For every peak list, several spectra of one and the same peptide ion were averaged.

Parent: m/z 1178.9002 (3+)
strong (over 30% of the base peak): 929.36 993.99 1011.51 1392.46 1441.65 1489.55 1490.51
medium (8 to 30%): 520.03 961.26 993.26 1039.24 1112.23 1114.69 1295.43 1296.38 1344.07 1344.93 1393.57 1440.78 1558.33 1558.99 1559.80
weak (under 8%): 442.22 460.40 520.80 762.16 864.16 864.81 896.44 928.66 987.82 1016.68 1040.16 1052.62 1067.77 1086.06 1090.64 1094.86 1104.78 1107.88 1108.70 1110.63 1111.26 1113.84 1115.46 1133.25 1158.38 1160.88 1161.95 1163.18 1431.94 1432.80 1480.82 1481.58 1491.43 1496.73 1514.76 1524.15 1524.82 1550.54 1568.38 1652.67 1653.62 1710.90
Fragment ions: 460.40 b5-H3PO4 | 520.03 y8++ | 961.26 y25+++ | 993.26 y26+++ | 1067.77 y17++ | 1111.26 y18++ | 1295.43 y22++ | 1344.07 y23++ | 1392.46 y24++ | 1440.78 y25++ | 1489.55 y26++ | 1496.73 b15-H2O | 1514.76 b15
Candidate: (me2)-STSSS(ph)PPPPPPSSSLPQQEQEQDQQQLPLRR - 50% or (me2)-STS(ph)SSPPPPPPSSSLPQQEQEQDQQQLPLRR - 10% or (me2)-STSS(ph)SPPPPPPSSSLPQQEQEQDQQQLPLRR - 10% or (me2)-S(ph)TSSSPPPPPPSSSLPQQEQEQDQQQLPLRR - 10%
Taxon: Arabidopsis thaliana

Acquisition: Sample source (organism): Arabidopsis thaliana. Fragmentation: CID. Expect fragment mass errors of up to 0.5 m/z.